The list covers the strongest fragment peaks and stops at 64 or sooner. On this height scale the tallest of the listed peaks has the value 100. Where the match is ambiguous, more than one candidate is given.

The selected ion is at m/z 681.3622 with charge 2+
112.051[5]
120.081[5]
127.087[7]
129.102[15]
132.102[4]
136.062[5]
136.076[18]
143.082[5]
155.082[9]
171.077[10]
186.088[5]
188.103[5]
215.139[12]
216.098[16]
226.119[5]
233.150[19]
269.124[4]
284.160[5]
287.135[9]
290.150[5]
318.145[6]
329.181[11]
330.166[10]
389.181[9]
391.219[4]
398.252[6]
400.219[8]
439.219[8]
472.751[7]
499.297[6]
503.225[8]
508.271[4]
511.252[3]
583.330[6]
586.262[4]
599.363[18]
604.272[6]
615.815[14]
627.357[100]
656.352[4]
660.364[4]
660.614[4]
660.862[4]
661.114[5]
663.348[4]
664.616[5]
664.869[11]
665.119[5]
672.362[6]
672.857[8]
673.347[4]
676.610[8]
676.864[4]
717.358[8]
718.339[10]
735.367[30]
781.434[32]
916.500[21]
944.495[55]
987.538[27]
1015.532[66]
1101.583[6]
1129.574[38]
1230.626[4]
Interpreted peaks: 132.10: y1 | 233.15: y2 | 735.37: y7 | 398.25: b3 | 499.30: b4 | 627.36: b5 | 781.43: b7 | 391.22: b7++ | 944.50: b8 | 472.75: b8++ | 1015.53: b9 | 508.27: b9++ | 1129.57: b10 | 1230.63: b11 | 615.82: b11++ | 215.14: y2-H2O | 329.18: y3-H2O | 330.17: y3-NH3 | 400.22: y4-H2O | 717.36: y7-H2O | 718.34: y7-NH3 | 599.36: a5 | 916.50: a8 | 987.54: a9 | 1101.58: a10 | 672.36: p-H2O++ | 127.09: internal-PG-CO | 155.08: internal-PG | 186.09: internal-AN | 188.10: internal-NT-CO | 216.10: internal-NT | 226.12: internal-QP | 269.12: internal-ANT-H2O | 287.14: internal-ANT | 318.15: internal-PGY | 389.18: internal-PGYA | 503.23: internal-PGYAN | 604.27: internal-PGYANT | 136.08: immonium Y
Best hit: RIQTQPGYANTL (confidence 99%)
Theoretical neutral mass: 1360.7099 Da
Matched intensity: 81%
Backbone bonds with an ion: 8 of 11
Protein's organism: Homo sapiens
Precursor neutral mass: 1360.710 Da

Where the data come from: Taxonomy: Homo sapiens. The sample: extract: HLA-I bound peptides (immunoprecipitation). The spectra come from peptides that were not subjected to protease digestion. Tandem mass spectra were obtained on Orbitrap Fusion Lumos by means of HCD fragmentation.